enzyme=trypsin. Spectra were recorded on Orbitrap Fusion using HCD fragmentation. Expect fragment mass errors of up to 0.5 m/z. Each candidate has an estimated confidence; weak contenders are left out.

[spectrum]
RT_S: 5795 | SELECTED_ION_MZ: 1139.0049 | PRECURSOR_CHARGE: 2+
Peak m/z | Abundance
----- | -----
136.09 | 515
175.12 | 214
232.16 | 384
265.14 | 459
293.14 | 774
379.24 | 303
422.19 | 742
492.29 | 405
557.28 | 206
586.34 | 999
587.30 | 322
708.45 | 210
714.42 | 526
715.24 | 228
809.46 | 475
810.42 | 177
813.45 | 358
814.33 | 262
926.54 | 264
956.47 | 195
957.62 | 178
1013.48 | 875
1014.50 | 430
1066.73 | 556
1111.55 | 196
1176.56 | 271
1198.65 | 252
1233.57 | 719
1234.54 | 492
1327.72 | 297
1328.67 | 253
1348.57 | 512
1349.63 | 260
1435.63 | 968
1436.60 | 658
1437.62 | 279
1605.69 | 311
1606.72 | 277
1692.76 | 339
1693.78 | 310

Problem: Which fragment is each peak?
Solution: 175.12 (y1), 232.16 (y2), 379.24 (y3), 492.29 (y4), 708.45 (y6), 809.46 (y7), 956.47 (y8), 1013.48 (y9), 1176.56 (y10), 1233.57 (y11), 1348.57 (y12), 1435.63 (y13), 1605.69 (y15), 1692.76 (y16), 293.14 (b2), 422.19 (b3), 265.14 (a2), 557.28 (a4), 810.42 (y7 M+1), 1014.50 (y9 M+1), 1234.54 (y11 M+1), 1349.63 (y12 M+1), 1436.60 (y13 M+1), 1606.72 (y15 M+1), 1693.78 (y16 M+1)

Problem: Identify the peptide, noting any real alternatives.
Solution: YEEYSGLSDGYGFTTDLFGR - 99%

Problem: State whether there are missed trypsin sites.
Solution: It has none.

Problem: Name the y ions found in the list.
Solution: y1, y2, y3, y4, y6, y7, y8, y9, y10, y11, y12, y13, y15 and y16.

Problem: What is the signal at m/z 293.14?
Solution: The ion at m/z 293.14 is b2, corresponding to the first 2 residues (YE), charge 1+.